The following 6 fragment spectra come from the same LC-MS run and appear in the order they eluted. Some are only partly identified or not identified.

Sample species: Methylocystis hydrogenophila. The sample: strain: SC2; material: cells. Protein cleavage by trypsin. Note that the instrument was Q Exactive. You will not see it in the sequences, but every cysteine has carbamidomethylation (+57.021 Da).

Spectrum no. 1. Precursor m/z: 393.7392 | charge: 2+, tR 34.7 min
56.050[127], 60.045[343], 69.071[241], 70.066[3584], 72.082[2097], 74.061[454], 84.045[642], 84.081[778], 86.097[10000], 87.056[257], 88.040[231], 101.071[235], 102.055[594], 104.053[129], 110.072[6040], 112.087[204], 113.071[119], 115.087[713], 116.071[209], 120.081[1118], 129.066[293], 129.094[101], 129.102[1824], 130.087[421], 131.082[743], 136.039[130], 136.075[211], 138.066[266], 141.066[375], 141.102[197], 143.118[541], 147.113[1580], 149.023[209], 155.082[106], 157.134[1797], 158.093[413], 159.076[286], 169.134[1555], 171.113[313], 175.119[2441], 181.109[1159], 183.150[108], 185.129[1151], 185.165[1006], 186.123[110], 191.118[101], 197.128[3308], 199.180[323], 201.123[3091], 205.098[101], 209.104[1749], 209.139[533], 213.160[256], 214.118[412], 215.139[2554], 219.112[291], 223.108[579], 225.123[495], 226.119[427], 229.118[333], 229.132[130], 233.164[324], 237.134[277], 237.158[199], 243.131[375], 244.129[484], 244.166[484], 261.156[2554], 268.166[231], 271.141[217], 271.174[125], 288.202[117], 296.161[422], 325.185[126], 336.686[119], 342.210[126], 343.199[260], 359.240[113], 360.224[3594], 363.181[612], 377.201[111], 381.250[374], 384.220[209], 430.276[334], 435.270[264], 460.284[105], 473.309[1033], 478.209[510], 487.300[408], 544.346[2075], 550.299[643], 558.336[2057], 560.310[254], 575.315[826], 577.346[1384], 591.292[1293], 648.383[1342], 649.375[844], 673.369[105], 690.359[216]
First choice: ELAIVNK (75%)
Ions assigned: 72.082 = V immonium | 84.045 = E-H2O immonium | 84.081 = K-NH3 immonium | 86.097 = L/I immonium | 87.056 = N immonium | 102.055 = a1 | 129.102 = y1-H2O | 130.087 = y1-NH3 | 147.113 = y1 | 215.139 = a2 | 225.123 = b2-H2O | 237.158 = y4^2 | 243.131 = b2 | 244.129 = y2-NH3 | 261.156 = y2 | 296.161 = b3-H2O | 343.199 = y3-NH3 | 360.224 = y3 | 473.309 = y4 | 544.346 = y5

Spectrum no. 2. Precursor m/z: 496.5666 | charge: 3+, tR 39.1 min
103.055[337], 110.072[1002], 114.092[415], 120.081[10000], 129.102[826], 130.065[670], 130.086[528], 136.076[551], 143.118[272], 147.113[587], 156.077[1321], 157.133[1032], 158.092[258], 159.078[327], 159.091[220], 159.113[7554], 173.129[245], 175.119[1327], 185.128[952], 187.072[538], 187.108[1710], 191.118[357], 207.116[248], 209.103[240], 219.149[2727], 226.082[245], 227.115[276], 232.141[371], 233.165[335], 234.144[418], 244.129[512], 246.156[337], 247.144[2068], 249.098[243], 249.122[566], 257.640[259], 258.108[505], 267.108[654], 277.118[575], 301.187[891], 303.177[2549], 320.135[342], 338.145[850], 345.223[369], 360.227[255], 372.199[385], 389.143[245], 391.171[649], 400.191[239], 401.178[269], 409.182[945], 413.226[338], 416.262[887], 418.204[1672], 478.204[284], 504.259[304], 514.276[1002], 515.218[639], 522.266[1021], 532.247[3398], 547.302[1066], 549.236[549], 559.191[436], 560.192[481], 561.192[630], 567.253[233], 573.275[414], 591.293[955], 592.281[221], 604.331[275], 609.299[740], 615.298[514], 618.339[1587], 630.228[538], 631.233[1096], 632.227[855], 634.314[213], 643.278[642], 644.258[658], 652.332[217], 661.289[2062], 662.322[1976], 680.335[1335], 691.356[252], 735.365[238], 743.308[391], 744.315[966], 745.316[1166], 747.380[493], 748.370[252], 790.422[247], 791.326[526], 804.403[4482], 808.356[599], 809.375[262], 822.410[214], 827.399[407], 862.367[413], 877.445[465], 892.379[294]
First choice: not identified

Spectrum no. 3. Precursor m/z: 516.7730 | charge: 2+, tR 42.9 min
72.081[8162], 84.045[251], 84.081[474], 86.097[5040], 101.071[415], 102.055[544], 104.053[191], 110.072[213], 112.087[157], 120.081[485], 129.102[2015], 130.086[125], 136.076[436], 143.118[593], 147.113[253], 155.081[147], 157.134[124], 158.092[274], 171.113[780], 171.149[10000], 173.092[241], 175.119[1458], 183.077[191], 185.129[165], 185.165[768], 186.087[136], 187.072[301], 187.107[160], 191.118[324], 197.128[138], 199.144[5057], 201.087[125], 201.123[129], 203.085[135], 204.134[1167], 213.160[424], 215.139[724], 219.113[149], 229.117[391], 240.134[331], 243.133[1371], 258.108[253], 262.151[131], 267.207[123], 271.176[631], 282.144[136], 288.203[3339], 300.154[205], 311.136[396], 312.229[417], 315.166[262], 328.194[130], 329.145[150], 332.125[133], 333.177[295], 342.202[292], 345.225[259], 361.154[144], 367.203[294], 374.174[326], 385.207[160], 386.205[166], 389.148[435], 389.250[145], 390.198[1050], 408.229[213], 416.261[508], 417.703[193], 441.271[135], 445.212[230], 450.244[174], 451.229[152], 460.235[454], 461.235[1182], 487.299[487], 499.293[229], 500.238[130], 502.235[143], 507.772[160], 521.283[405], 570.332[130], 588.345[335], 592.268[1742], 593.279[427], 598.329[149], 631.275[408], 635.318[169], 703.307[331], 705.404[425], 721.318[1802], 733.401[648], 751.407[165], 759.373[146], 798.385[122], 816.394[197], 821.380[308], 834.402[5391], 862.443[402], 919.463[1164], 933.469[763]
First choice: unknown

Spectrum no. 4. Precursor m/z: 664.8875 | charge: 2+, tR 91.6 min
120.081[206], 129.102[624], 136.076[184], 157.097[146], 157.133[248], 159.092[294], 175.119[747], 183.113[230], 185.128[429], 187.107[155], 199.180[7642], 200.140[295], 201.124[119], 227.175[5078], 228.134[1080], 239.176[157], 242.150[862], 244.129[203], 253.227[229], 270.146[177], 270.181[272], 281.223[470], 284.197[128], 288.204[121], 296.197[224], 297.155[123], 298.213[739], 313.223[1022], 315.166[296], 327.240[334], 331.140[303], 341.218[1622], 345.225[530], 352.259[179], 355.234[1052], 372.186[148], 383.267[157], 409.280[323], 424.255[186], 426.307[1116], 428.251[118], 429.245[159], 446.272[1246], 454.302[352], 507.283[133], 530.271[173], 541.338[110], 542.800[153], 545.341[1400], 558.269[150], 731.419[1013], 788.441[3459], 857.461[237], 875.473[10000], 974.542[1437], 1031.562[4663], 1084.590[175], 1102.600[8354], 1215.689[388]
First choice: no reliable match

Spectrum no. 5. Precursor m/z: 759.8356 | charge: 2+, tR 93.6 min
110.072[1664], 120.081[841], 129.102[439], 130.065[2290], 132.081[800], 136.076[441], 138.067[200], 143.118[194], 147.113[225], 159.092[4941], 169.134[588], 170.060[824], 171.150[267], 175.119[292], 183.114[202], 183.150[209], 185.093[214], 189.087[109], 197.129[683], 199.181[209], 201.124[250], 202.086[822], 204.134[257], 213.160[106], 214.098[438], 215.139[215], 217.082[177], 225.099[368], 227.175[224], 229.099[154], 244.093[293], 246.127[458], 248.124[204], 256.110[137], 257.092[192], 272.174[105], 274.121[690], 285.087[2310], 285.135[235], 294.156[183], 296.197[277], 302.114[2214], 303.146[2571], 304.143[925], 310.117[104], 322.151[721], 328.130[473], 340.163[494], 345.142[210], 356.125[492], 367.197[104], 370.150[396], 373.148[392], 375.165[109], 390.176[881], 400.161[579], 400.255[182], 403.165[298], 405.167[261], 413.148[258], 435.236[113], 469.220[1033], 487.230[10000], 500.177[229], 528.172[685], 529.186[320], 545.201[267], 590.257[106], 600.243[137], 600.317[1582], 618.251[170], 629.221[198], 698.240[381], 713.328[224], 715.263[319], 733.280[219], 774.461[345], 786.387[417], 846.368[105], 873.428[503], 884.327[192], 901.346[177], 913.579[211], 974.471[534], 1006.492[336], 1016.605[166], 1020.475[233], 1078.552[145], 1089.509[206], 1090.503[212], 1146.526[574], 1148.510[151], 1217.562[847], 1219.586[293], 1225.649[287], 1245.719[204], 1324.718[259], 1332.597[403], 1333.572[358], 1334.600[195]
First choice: not identified

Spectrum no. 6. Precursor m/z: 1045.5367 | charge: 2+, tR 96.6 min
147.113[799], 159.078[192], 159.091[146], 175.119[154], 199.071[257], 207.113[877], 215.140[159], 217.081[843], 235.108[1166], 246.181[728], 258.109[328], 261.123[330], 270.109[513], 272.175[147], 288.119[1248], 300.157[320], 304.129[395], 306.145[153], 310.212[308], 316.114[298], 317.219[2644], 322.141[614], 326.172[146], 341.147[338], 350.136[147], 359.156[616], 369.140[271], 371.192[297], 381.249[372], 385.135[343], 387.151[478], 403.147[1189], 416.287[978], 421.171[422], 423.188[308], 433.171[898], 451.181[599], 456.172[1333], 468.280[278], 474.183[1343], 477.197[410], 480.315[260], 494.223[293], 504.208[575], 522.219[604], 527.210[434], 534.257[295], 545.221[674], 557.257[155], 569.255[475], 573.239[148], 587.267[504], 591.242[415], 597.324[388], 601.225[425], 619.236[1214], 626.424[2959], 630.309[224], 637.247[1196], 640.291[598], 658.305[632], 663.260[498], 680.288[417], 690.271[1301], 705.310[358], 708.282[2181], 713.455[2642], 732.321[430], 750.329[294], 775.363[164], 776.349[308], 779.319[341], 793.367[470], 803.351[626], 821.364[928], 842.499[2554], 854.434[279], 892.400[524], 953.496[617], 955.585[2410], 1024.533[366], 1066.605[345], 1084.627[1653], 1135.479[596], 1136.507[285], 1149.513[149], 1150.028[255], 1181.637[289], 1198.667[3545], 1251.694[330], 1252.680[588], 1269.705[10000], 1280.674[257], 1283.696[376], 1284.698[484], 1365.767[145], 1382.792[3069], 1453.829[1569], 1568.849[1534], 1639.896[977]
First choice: no confident match